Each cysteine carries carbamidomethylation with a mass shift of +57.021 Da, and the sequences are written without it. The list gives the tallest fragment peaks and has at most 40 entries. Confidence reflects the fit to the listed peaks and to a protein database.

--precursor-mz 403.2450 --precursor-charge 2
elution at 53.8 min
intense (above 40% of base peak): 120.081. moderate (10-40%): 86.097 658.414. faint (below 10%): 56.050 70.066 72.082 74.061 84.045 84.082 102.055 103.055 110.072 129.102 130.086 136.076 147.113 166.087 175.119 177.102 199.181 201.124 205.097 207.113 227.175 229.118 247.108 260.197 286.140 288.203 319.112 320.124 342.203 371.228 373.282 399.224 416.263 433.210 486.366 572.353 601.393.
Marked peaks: imm. K-NH3 84.082, imm. L/I 86.097, imm. F 120.081, y1-H2O 129.102, y1-NH3 130.086, y1 147.113, a2 177.102, int LI-CO 199.181, int DL-CO 201.124, b2 205.097, int LI 227.175, int DL 229.118, y2 260.197, int GDL 286.140, b3 320.124, int DLI 342.203, y3 373.282, int GDLI 399.224, b4 433.210, y4 486.366, y5 601.393, y6 658.414
Proposed peptide: FGDLIIK
Probability correct: 70%
Other possibilities: FGDLLLK, 30%

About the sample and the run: Source organism: Myxococcus xanthus DK 1622. Recorded for this sample: strain: DK1622 derivative. Cleaved with trypsin. The instrument was Q Exactive.